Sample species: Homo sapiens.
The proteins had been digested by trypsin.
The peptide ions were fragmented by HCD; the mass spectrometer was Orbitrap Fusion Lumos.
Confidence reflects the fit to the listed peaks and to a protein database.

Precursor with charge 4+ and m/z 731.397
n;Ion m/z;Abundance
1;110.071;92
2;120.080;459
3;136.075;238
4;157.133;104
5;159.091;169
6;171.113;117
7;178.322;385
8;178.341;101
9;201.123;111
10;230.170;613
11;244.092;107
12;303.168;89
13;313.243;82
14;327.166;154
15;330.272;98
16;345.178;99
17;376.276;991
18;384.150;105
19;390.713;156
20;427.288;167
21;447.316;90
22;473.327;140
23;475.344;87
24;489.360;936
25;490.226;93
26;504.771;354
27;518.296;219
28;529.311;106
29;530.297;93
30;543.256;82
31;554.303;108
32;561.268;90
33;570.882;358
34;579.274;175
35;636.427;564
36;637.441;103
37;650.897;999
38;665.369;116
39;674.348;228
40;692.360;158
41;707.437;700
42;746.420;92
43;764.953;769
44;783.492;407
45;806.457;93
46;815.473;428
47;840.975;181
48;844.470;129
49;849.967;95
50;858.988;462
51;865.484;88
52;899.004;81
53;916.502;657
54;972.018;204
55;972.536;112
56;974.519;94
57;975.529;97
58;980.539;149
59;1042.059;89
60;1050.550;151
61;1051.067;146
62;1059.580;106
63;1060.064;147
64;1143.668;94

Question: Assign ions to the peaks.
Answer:
mz,ion
120.080,immonium F
136.075,immonium Y
171.113,b2
201.123,int SL
230.170,cleaved tag
244.092,int QD
327.166,b4-H2O
345.178,b4
376.276,y1
489.360,y2
518.296,int C[+57.0215]K[+229.1629]
570.882,y5++
636.427,y3
650.897,y6++
665.369,int C[+57.0215]K[+229.1629]F
674.348,b7-H2O
692.360,b7
707.437,y7++
764.953,y8++
783.492,y4
815.473,y9++
858.988,y10++
916.502,y11++
972.018,y12-NH3++
980.539,y12++
1050.550,y14-H2O++
1051.067,y14-NH3++
1059.580,y14++

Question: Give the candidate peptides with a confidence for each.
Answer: IGSSLYALGTQDSTDIC[+57.0215]K[+229.1629]FFLK[+229.1629] [secure]

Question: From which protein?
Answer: Sorting nexin-6 (SNX6, Q9UNH7), residues 248 to 269.